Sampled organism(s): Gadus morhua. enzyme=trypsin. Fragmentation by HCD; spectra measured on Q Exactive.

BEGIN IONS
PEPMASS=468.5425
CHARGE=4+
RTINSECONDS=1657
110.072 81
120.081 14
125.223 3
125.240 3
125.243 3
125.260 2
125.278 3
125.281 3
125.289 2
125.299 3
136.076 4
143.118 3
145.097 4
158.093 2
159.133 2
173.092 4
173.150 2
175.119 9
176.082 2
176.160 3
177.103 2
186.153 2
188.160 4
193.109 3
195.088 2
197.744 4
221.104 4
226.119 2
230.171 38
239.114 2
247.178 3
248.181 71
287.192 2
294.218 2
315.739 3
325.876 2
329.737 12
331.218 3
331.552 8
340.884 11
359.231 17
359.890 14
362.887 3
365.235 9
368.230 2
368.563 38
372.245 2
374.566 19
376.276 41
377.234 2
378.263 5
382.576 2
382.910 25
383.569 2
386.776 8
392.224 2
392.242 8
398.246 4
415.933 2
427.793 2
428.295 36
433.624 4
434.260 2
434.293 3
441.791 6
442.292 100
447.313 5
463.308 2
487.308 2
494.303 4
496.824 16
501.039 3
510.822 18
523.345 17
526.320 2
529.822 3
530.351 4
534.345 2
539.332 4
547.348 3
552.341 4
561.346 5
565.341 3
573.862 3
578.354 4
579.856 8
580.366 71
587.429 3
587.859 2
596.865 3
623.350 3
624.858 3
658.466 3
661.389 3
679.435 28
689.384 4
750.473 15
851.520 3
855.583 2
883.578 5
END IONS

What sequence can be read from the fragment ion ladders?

The neutral mass is 1870.141 Da for the 4+ precursor at m/z 468.5425.

From a start of water plus a proton (19.018), the y ions read from the C-terminal end:
y1 376.276: +357.258 = K(+229.16)
y2 523.345: +147.069 = F
y3 580.366: +57.021 = G
y4 679.435: +99.069 = V
y5 750.473: +71.038 = A
y6 851.520: +101.047 = T
Final y -> MH+: 1019.63 = an open gap

b ions in order from the N-terminus, measured from a proton (1.007):
b1 587.429: +586.422 = K(+229.16) with the terminal +229.16
b2 658.466: +71.037 = A
b4 883.578: +225.112 = perhaps P + Q (order unknown)

The complement of y 851.520 lies 137.06 from b 883.578: H

The steps fix [+229.1629]-K[+229.1629]A(225.112 Da)HTAVGFK[+229.1629], where a mass stands for residues that they leave open.

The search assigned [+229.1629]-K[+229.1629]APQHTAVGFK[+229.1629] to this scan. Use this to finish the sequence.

PQ weighs 225.111, for the gap of 225.112.
Total: 1870.140 Da calculated, 1870.141 Da from the precursor.

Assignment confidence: almost certain
Peaks accounted for: H immonium at 110.07 | F immonium at 120.08 | internal TA-CO at 145.10 | internal TA at 173.09 | internal HT-H2O at 221.10 | internal PQ at 226.12 | whole tag at 230.17 | internal HT at 239.11 | b1++ at 294.22 | b2++ at 329.74 | b5+++ at 340.88 | b6+++ at 374.57 | y1 at 376.28 | b3++ at 378.26 | b7+++ at 398.25 | b4++ at 442.29 | b5++ at 510.82 | y2 at 523.35 | b6-H2O++ at 552.34 | b6++ at 561.35 | y3 at 580.37 | b1 at 587.43 | b7-H2O++ at 587.86 | b7++ at 596.87 | b2 at 658.47 | y4 at 679.44 | y5 at 750.47 | y6 at 851.52 | a4 at 855.58 | b4 at 883.58